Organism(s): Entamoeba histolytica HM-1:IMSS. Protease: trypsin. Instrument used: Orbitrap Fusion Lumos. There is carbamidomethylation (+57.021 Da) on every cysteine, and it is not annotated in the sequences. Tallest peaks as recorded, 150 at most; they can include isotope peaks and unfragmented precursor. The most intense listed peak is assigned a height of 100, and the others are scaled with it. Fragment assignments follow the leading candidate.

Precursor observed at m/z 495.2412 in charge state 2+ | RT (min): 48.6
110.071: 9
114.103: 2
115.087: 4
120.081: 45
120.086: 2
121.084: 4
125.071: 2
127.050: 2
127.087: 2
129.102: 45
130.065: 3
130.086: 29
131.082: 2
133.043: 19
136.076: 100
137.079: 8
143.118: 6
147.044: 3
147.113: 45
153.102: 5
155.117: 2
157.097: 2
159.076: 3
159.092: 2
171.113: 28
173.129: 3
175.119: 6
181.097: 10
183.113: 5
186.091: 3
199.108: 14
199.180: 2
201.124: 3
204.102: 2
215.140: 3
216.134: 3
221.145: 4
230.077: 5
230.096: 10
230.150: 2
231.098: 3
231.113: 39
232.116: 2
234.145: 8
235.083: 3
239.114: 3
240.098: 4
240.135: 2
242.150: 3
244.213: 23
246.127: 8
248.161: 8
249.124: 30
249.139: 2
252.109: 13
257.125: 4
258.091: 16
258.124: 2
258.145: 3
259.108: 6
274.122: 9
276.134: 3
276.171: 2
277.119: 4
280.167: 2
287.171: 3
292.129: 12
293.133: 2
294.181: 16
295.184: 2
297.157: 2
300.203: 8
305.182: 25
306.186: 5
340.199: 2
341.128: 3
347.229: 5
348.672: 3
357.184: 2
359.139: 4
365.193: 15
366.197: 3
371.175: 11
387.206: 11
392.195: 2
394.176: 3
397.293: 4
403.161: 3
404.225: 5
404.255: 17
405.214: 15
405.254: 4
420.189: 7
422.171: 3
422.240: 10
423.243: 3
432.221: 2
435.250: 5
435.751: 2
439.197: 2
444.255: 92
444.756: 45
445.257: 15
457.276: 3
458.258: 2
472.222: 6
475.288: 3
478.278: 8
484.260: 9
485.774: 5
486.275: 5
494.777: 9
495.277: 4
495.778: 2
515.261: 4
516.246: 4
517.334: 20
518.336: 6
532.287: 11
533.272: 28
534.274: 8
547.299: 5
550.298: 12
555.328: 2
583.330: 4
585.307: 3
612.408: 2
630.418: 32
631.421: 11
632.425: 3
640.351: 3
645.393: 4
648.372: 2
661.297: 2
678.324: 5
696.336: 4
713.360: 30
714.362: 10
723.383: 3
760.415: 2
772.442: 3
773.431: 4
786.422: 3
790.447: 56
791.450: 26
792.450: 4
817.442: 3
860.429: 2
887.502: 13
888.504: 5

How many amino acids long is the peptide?
Length: 7 residues.

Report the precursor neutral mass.
That works out to 988.468 Da: (m/z − 1.00728) × 2.

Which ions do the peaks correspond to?
immonium F (120.08) | immonium F M+1 (121.08) | y1-H2O (129.10) | y1-NH3 (130.09) | immonium Y (136.08) | immonium Y M+1 (137.08) | y1 (147.11) | a2 (249.12) | b2-H2O (259.11) | y2-H2O (276.17) | b2 (277.12) | y2 (294.18) | y2 M+1 (295.18) | y5-NH3++ (348.67) | y5++ (357.18) | y3-NH3 (405.21) | internal YQQ (420.19) | b3-H2O (422.17) | y3 (422.24) | y3 M+1 (423.24) | internal FYQ (439.20) | y4-H2O (532.29) | y4-NH3 (533.27) | y4-NH3 M+1 (534.27) | y4 (550.30) | y5-NH3 (696.34) | y5 (713.36) | y5 M+1 (714.36) | y6 (860.43)

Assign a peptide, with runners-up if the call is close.
1. EFYQQFK (confidence 99%)
Likely interfering peptide: TPCLLVGTK (2+, m/z 494.78): b2 (199.11) | y2 (248.16) | y3 (305.18) | b3 (359.14) | b4 (472.22) | y5 (517.33) | b5 (585.31) | y6 (630.42) | y7 (790.45) | y8 (887.50)